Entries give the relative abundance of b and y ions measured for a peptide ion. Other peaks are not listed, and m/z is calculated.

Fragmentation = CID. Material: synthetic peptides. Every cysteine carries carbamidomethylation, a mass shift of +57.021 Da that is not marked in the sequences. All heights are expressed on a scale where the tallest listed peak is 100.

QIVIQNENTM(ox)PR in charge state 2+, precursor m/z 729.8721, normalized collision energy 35
242.150[16.8] "b2";272.172[53.9] "y2";341.218[34.0] "b3";382.174[0.6] "y6²⁺";419.207[27.3] "y3";439.195[0.9] "y7²⁺";454.302[14.7] "b4";503.225[16.9] "y8²⁺";
520.255[17.7] "y4";559.767[32.7] "y9²⁺";582.361[16.4] "b5";609.301[18.7] "y10²⁺";634.298[35.7] "y5";665.843[7.0] "y11²⁺";696.404[4.9] "b6";763.340[24.7] "y6";
825.446[7.4] "b7";877.383[100.0] "y7";939.489[6.6] "b8";1005.442[95.7] "y8";1040.537[6.5] "b9";1118.526[62.0] "y9";1187.573[21.9] "b10";1217.594[44.5] "y10";
1284.625[0.5] "b11";1330.678[0.3] "y11"

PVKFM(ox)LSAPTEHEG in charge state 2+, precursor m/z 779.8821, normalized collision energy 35
325.223[9.6] "b3";342.141[13.1] "y3";370.664[0.1] "y7²⁺";410.225[0.8] "b7²⁺";471.183[3.4] "y4";472.292[13.8] "b4";494.270[0.8] "b9²⁺";544.240[1.3] "y10²⁺";
572.231[3.2] "y5";609.315[1.2] "b11²⁺";617.774[3.4] "y11²⁺";619.327[7.4] "b5";669.284[90.0] "y6";677.845[54.1] "b12²⁺";681.822[70.2] "y12²⁺";731.356[14.8] "y13²⁺";
732.411[34.2] "b6";740.321[34.3] "y7";742.366[100.0] "b13²⁺";819.443[15.2] "b7";827.353[48.2] "y8";890.480[47.5] "b8";940.437[19.7] "y9";987.533[1.2] "b9";
1087.472[17.2] "y10";1088.581[14.2] "b10";1217.623[18.5] "b11";1234.541[27.5] "y11";1354.682[1.2] "b12";1362.636[4.2] "y12";1461.704[0.5] "y13"

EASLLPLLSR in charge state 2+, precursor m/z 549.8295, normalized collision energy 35
175.119[0.5] "y1";201.087[1.4] "b2";262.151[6.2] "y2";288.119[1.0] "b3";293.190[0.3] "y5²⁺";349.732[0.4] "y6²⁺";375.235[1.9] "y3";401.203[2.7] "b4";
449.790[1.8] "y8²⁺";485.308[0.2] "y9²⁺";488.319[0.9] "y4";514.287[18.9] "b5";585.372[100.0] "y5";611.340[0.1] "b6";698.456[16.1] "y6";724.424[0.5] "b7";
811.540[3.1] "y7";837.508[1.7] "b8";898.572[5.5] "y8";924.540[0.2] "b9";969.609[0.1] "y9"

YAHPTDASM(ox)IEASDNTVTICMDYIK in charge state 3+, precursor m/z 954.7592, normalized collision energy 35
335.167[0.2] "y5²⁺";343.151[1.1] "b6²⁺";372.167[1.9] "b3";415.183[0.2] "y6²⁺";423.260[5.9] "y3";469.219[1.9] "b4";495.703[4.0] "b9²⁺";522.249[0.8] "y8²⁺";
538.287[9.1] "y4";552.245[2.1] "b10²⁺";570.267[1.9] "b5";571.783[2.6] "y9²⁺";616.766[9.9] "b11²⁺";622.307[0.7] "y10²⁺";652.285[10.4] "b12²⁺";669.328[16.0] "y5";
679.328[1.5] "y11²⁺";685.294[3.6] "b6";695.801[4.5] "b13²⁺";753.314[14.7] "b14²⁺";756.331[5.8] "b7";780.358[5.5] "y13²⁺";810.336[7.9] "b15²⁺";829.358[100.0] "y6";
843.363[9.2] "b8";860.860[53.1] "b16²⁺";880.398[6.7] "y15²⁺";910.394[84.6] "b17²⁺";936.940[45.5] "y16²⁺";990.399[10.7] "b9";1010.457[0.6] "y17²⁺";1043.490[98.1] "y8";
1053.973[1.3] "y18²⁺";1089.492[5.3] "y19²⁺";1103.483[8.9] "b10";1142.558[32.5] "y9";1147.005[1.1] "y20²⁺";1162.995[4.1] "b21²⁺";1197.529[0.9] "y21²⁺";1220.509[31.0] "b22²⁺";
1232.525[10.6] "b11";1243.606[13.4] "y10";1246.056[6.3] "y22²⁺";1302.040[8.8] "b23²⁺";1303.562[12.3] "b12";1314.585[0.5] "y23²⁺";1350.104[19.8] "y24²⁺";1357.649[9.6] "y11";
1390.594[3.0] "b13";1472.676[5.1] "y12";1505.621[4.5] "b14";1559.708[6.8] "y13";1630.745[2.9] "y14";1720.712[1.8] "b16";1759.788[2.0] "y15";1872.872[0.3] "y16"

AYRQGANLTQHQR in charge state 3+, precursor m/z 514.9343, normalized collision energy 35
152.092[0.7] "y2²⁺";175.119[11.3] "y1";220.622[6.8] "y3²⁺";235.108[1.7] "b2";284.651[2.8] "y4²⁺";288.648[4.5] "b5²⁺";303.178[36.4] "y2";324.167[2.9] "b6²⁺";
335.175[17.9] "y5²⁺";381.188[11.9] "b7²⁺";391.717[21.7] "y6²⁺";437.730[43.6] "b8²⁺";440.236[79.4] "y3";448.738[5.5] "y7²⁺";484.257[19.2] "y8²⁺";488.254[44.4] "b9²⁺";
552.283[12.4] "b10²⁺";568.295[100.0] "y4";576.289[6.4] "b5";620.813[15.1] "b11²⁺";647.326[23.3] "b6";654.848[13.9] "y11²⁺";669.343[89.7] "y5";684.842[19.8] "b12²⁺";
736.379[3.6] "y12²⁺";761.369[44.1] "b7";782.427[11.7] "y6";874.453[18.3] "b8";896.470[5.9] "y7";967.507[1.8] "y8";975.501[7.4] "b9";1103.559[8.7] "b10";
1240.618[0.3] "b11"